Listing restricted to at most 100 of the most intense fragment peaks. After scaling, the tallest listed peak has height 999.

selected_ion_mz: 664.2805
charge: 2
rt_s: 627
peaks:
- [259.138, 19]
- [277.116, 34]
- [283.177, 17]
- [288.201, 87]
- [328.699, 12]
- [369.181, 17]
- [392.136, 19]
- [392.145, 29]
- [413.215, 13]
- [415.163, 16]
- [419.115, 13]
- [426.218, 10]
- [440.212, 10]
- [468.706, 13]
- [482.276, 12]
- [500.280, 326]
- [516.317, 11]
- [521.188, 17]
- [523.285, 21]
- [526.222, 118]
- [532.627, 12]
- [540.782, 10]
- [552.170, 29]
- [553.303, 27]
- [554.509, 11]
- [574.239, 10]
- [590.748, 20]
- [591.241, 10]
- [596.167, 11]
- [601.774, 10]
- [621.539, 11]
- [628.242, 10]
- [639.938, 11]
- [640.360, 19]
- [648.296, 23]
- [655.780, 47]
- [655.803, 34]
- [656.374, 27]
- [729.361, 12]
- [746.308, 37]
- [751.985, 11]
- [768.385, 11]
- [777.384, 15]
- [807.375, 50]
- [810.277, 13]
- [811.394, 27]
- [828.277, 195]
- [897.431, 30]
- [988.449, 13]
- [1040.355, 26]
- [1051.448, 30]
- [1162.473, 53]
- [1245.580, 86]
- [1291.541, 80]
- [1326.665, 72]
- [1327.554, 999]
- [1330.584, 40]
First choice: FEDEC[Trioxidation]RPDLR (90%)
PTMs: trioxidation on C5; Chemical formula: C53H82N16O22S; Mass error: -3.4 ppm; Share of listed intensity explained: 73%; Cleavages seen: 7 of 9
Fragment matches: b2 = 277.116 | y2 = 288.201 | y5^2 = 328.699 | b3 = 392.145 | y7^2 = 468.706 | y4-H2O = 482.276 | y4 = 500.280 | b4 = 521.188 | y8^2 = 526.222 | int. DEC[Trioxidation]R = 552.170 | y9^2 = 590.748 | parent-NH3^2 = 655.780 | y5 = 656.374 | y6 = 807.375 | b6-H2O = 810.277 | b6 = 828.277 | b8 = 1040.355 | y8 = 1051.448 | y9-H2O = 1162.473 | parent = 1327.554

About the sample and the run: This one is from Akkermansia muciniphila ATCC BAA-835. Conditions of this sample: strain: ATCC BAA-835; treatment: monoculture; medium: BHI base medium; material: cell pellet; time: 24 h. The proteins were cleaved with trypsin. Acquired on timsTOF Pro.